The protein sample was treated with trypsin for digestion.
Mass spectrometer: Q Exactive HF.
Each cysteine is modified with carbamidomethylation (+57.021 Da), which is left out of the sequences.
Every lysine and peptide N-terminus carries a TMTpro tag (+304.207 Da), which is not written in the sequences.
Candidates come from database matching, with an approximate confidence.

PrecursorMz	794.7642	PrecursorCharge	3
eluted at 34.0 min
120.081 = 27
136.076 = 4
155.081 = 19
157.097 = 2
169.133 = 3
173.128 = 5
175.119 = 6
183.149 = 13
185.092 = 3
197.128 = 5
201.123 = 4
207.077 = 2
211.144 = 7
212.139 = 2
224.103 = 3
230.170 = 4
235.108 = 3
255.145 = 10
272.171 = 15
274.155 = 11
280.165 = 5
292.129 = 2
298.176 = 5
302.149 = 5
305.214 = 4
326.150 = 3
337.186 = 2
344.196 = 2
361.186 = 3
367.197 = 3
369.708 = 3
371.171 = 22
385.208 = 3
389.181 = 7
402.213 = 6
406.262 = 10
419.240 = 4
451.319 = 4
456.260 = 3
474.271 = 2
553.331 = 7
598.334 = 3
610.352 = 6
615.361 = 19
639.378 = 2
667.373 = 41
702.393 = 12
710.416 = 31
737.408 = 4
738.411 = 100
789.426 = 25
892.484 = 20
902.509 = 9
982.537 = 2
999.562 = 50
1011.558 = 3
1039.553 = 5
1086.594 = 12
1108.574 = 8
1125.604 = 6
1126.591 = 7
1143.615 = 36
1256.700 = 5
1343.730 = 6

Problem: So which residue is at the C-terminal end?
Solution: Arginine, written R.

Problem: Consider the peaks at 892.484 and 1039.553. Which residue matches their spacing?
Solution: The gap is 147.069, which matches phenylalanine (F), residue mass 147.068.

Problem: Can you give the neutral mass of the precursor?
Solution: Take the m/z, subtract 1.00728, multiply what remains by 3, and you get 2381.271 Da.

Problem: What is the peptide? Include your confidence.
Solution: TFGGAPGFSLGSPLSSPVFPR
Est. probability: 0.99
Alternative assignments: none found

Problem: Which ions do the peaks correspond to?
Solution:
175.119	y1
272.171	y2
419.240	y3
615.361	y5
702.393	y6
789.426	y7
902.509	y8
999.562	y9
1086.594	y10
1143.615	y11
1256.700	y12
1343.730	y13
406.262	b1
553.331	b2
610.352	b3
667.373	b4
738.411	b5
892.484	b7
1039.553	b8
1126.591	b9
255.145	y2-NH3
402.213	y3-NH3
598.334	y5-NH3
982.537	y9-NH3
1125.604	y11-H2O
1108.574	b9-H2O
639.378	a4
710.416	a5
1011.558	a8
155.081	internal PG
157.097	internal SP-CO
169.133	internal PV-CO
173.128	internal SL-CO
183.149	internal PL-CO
185.092	internal SP
197.128	internal PV
201.123	internal SL
211.144	internal PL
235.108	internal FS
280.165	internal SPL-H2O
292.129	internal GFS
298.176	internal SPL
302.149	internal PGF
344.196	internal PVF
385.208	internal SPLS
389.181	internal PGFS
120.081	Imm-F
305.214	tag ion

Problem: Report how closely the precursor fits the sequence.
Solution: Calculated m/z: 794.7641; error: +0.1 ppm.

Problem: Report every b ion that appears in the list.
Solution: b1, b2, b3, b4, b5, b7, b8 and b9.

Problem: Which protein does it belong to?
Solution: Desmin (Des, P31001), residues 17 to 37.